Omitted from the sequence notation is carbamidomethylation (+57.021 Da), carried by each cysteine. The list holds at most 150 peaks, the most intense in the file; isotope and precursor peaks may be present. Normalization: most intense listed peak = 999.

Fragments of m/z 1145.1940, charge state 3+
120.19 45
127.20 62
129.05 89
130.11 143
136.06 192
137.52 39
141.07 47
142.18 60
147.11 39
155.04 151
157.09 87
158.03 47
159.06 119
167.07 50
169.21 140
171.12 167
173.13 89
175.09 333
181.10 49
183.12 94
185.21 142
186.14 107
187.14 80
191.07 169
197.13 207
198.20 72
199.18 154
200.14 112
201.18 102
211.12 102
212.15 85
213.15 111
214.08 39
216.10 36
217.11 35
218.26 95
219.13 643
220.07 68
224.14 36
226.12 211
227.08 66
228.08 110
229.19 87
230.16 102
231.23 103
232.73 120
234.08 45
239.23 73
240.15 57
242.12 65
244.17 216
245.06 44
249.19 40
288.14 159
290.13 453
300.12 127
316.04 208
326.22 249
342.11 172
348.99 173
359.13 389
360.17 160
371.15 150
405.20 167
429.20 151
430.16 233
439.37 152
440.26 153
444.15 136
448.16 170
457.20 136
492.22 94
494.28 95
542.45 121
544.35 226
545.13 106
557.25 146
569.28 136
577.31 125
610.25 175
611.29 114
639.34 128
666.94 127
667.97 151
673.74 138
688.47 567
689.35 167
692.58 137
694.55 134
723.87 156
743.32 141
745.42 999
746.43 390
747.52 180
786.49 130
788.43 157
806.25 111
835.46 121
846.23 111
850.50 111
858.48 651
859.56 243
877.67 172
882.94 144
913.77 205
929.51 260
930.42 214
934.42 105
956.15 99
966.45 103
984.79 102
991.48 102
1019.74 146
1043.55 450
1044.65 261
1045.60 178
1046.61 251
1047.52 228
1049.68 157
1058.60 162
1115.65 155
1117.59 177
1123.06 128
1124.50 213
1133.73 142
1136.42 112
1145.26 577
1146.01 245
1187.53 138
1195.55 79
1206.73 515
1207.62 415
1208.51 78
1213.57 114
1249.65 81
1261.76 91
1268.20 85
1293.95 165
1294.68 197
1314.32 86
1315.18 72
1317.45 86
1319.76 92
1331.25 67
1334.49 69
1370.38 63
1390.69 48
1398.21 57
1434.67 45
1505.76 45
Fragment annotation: 136.06 imm Y, 137.52 y2++, 157.09 y1-H2O, 175.09 y1, 191.07 a2, 219.13 b2, 290.13 b3, 359.13 b4-H2O, 405.20 y3, 430.16 b5-H2O, 448.16 b5, 688.47 y6, 689.35 y6 iso1, 745.42 y7, 746.43 y7 iso1, 786.49 b15++, 858.48 y8, 859.56 y8 iso1, 929.51 y9, 1043.55 y10, 1044.65 y10 iso1, 1206.73 y11, 1207.62 y11 iso1, 1319.76 y12, 1434.67 y13, 1505.76 y14
Plausible peptides:
1. M(+15.99)AASAPDAETHQDDDPLFADIYNAIGPSVMVR - 0.90
Modified residues: oxidation on M1 | Monoisotopic mass: 3432.5602 Da | Precursor error: -0.0 ppm | Intensity explained: 35% | Cleavages seen: 16 of 31 | Protein: Hydrogenase-2, large subunit (hybC, A0QUM7) | Residues: 364-395 | Taxon: Mycolicibacterium smegmatis | Precursor neutral mass: 3432.560 Da

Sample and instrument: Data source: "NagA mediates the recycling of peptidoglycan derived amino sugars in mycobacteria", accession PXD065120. The sample originates from Mycolicibacterium smegmatis. Recorded for this sample: material: whole cells; medium: Middlebrook 7H9; time: mid-exponential phase (OD600 0.8); genotype: nagA deletion mutant. Enzymatic digestion was performed using trypsin. Spectrometer: Orbitrap Fusion. Fragment tolerance: 0.5 m/z.